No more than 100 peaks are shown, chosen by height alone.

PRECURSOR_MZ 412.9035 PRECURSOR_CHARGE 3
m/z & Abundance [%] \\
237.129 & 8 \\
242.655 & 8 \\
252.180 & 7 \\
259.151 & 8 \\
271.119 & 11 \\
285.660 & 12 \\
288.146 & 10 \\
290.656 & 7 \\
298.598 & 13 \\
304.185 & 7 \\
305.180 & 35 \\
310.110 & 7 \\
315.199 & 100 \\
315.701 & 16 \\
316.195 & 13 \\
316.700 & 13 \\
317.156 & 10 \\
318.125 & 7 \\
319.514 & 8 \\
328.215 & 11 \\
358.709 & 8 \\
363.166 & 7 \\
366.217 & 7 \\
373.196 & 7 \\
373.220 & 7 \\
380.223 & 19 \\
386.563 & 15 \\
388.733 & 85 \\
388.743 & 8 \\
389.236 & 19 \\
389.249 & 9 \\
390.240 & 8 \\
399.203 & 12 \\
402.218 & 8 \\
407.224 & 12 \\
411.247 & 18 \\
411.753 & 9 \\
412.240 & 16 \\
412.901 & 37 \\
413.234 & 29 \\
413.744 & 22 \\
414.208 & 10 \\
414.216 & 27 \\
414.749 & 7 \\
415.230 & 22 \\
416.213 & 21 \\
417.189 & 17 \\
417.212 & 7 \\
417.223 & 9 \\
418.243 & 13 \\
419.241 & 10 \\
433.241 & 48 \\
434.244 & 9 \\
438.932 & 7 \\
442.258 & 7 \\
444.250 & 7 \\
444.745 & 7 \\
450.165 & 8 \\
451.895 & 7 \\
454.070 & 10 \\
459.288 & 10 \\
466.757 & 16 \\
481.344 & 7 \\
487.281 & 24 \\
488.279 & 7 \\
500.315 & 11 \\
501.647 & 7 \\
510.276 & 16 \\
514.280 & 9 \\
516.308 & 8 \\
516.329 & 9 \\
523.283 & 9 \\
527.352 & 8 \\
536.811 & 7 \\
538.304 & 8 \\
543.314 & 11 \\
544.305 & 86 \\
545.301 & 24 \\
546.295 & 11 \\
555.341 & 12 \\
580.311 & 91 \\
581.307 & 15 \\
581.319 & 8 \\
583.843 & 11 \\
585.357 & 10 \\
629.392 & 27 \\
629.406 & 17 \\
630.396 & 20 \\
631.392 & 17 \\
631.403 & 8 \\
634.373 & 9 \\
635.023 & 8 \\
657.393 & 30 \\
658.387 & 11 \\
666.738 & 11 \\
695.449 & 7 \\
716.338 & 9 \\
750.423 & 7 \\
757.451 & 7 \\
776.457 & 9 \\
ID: MRKAGIFQSAK
Probability correct: 99%
Alternative assignments: none found
Precursor mass error: +6.3 ppm
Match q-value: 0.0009
Organism: Mus musculus
Measured neutral mass: 1235.689 Da
Annotated peaks:
271.119 → b2-NH3
288.146 → b2
290.656 → y5++
305.180 → y3
363.166 → int(FQS)
402.218 → y8-H2O++
407.224 → precursor-NH3+++
412.901 → precursor+++
413.234 → precursor+++ isotope
415.230 → y4-H2O
416.213 → y4-NH3
417.212 → y4-NH3 isotope
433.241 → y4
434.244 → y4 isotope
459.288 → a4
466.757 → b8++
487.281 → b4
510.276 → b9++
516.308 → a5
544.305 → b5
580.311 → y5
581.319 → y5 isotope
629.392 → a6
630.396 → a6 isotope
631.403 → a6 2nd isotope
657.393 → b6
750.423 → y7

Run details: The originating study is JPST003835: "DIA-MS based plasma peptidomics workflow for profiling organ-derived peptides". The sample comes from Mus musculus. Sample details: material: kidney; extract: endogenous peptide extract. The peptides under study were measured in the absence of a protease digestion step. The mass spectrometer used for acquisition was timsTOF HT.